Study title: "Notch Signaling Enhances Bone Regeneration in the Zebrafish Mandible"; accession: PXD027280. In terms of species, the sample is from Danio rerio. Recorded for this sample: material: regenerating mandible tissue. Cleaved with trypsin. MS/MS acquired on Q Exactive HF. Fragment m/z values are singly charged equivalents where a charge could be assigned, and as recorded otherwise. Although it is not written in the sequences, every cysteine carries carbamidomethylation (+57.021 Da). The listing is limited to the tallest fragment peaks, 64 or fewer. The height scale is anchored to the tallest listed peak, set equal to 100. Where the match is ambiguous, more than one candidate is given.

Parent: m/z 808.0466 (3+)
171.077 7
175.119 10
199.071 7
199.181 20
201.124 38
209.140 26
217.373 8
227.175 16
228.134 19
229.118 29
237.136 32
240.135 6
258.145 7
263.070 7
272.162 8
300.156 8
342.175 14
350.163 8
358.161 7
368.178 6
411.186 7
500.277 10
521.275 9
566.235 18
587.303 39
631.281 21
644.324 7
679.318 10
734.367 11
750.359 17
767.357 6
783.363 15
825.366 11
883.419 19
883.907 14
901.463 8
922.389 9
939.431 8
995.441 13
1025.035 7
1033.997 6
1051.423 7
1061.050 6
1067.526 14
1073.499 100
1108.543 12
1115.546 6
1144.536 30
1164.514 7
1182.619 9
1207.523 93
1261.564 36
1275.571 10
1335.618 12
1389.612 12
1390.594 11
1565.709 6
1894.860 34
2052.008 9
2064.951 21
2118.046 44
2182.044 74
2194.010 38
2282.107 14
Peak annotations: y11 (1207.523), a2 (201.124), y20 (2194.010), y17 (1894.860), b2 (229.118), y19 (2064.951), y16²⁺ (883.419), y5 (566.235), y7 (750.359), y14²⁺ (783.363), y9 (995.441), y12 (1335.618), y6 (679.318), y1 (175.119), int(EGL) (300.156), y17-NH3²⁺ (939.431), int(AIS) (272.162), b3 (358.161), y14 (1565.709)
Assignment: VEEGLESITEKPDNMAISCGSR - firm, 99%
Monoisotopic mass: 2421.1152 Da | Mass error: +1.1 ppm | Matched intensity: 35% | Backbone bonds with an ion: 12 of 21 | Organism: Danio rerio | Residues the ladder does not order: V1-E2, G4-L5, S7-I8, T9-E10, P12-D13, N14-M15, S18-S21